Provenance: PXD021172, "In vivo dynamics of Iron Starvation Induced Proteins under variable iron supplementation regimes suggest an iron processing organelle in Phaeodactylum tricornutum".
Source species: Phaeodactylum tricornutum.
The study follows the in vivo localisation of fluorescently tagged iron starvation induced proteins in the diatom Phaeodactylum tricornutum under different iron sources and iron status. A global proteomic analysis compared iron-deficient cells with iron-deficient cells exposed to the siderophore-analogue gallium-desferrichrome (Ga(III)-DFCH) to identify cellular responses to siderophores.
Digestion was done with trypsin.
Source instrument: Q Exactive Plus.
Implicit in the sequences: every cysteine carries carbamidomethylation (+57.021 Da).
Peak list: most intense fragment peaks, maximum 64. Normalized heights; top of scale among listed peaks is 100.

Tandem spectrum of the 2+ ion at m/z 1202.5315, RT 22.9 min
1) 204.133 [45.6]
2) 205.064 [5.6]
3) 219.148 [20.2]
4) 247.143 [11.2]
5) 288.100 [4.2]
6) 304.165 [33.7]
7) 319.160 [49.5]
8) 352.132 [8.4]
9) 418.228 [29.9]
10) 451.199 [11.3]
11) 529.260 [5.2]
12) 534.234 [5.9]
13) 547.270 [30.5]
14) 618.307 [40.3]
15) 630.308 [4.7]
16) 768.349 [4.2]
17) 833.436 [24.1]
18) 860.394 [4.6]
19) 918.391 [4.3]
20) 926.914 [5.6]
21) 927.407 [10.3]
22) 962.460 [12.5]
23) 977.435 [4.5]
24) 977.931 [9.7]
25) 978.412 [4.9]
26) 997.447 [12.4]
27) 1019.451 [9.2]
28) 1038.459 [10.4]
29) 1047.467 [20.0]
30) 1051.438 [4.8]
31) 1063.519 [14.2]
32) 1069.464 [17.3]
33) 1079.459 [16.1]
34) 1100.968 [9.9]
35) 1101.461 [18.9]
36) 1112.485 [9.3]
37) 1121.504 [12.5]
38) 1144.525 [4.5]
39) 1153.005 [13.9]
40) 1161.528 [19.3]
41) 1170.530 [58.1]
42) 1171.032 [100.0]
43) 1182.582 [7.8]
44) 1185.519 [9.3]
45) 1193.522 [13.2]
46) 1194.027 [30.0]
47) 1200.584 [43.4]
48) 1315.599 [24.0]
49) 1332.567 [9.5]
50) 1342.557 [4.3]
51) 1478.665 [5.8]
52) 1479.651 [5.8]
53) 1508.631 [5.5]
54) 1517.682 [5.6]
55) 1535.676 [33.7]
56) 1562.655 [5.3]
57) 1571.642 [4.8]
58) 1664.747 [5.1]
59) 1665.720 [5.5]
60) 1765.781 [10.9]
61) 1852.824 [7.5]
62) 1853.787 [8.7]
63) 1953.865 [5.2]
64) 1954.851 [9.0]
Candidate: VFGM(ox)TSTEGYDHTESKAEVDGK - almost certain, 99%
Modifications: oxidation on M4
Elemental formula: C101H154N26O40S
Monoisotopic mass: 2403.0536 Da
Explained intensity: 80%
Bond coverage: 18 of 21
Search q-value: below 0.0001
Source protein: Flavodoxin-like domain-containing protein (PTTT1_LOCUS35102, A0A8J9X989)
Residues: 154-175
Organism: Phaeodactylum tricornutum
Precursor neutral mass: 2403.048 Da
Stretches of unproven order: T13-E14, S15-K16, G21-K22
Peak assignments: y2 at 204.133 | GM(ox) internal at 205.064 | a2 at 219.148 | b2 at 247.143 | b3 at 304.165 | y3 at 319.160 | FGM(ox) internal at 352.132 | y4 at 418.228 | b4 at 451.199 | y5-H2O at 529.260 | b5-H2O at 534.234 | y5 at 547.270 | y6 at 618.307 | y14 2+ at 768.349 | y8 at 833.436 | y17-NH3 2+ at 918.391 | y17 2+ at 926.914 | y18 2+ at 977.435 | y18 2+ 13C at 977.931 | y20-CH4SO 2+ at 1047.467 | y10 at 1063.519 | y20 2+ at 1079.459 | b20 2+ at 1100.968 | b20 2+ 13C at 1101.461 | y21 2+ at 1153.005 | precursor-CH4SO 2+ at 1170.530 | precursor-CH4SO 2+ 13C at 1171.032 | y11-H2O at 1182.582 | precursor-H2O 2+ at 1193.522 | precursor-NH3 2+ at 1194.027 | y11 at 1200.584 | y12 at 1315.599 | y13 at 1478.665 | y14-H2O at 1517.682 | y14 at 1535.676 | b14 at 1571.642 | y15 at 1664.747 | y16 at 1765.781 | y17 at 1852.824 | y18 at 1953.865